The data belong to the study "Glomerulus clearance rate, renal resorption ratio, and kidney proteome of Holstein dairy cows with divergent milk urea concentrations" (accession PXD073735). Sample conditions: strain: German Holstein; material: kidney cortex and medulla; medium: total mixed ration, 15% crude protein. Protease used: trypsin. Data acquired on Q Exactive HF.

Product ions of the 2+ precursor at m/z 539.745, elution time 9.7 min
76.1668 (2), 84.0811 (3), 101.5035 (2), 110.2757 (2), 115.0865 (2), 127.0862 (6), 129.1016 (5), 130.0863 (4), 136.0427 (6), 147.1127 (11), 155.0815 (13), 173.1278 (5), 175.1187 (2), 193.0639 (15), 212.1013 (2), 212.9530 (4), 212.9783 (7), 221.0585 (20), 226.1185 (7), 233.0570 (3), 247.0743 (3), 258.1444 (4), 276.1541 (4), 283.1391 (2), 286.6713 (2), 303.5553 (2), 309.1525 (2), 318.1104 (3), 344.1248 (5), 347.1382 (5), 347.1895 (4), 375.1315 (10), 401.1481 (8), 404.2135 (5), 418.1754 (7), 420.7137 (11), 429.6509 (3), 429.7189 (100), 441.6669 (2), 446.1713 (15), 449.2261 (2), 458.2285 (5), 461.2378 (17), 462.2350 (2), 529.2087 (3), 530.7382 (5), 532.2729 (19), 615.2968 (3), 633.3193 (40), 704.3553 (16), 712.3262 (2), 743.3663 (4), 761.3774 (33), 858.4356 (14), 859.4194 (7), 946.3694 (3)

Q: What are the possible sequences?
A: M(+31.99)GPGATAGGAEK
Estimated confidence: fairly confident

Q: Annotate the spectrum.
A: y1 at 147.1127, y2 at 276.1541, y3 at 347.1895, y4 at 404.2135, y5 at 461.2378, y6 at 532.2729, y7 at 633.3193, y8 at 704.3553, y9 at 761.3774, y10 at 858.4356, y10++ at 429.7189, y11++ at 458.2285, b2 at 221.0585, b3 at 318.1104, b4 at 375.1315, b5 at 446.1713, y1-H2O at 129.1016, y1-NH3 at 130.0863, y2-H2O at 258.1444, y9-H2O at 743.3663, y10-H2O++ at 420.7137, y11-H2O++ at 449.2261, b6-H2O at 529.2087, a1 at 136.0427, a2 at 193.0639, a4 at 347.1382, a5 at 418.1754, prec-H2O++ at 530.7382, int. GP-CO at 127.0862, int. GP at 155.0815, int. GPG at 212.1013, int. PGA at 226.1185, int. GPGA at 283.1391, immonium K-NH3 at 84.0811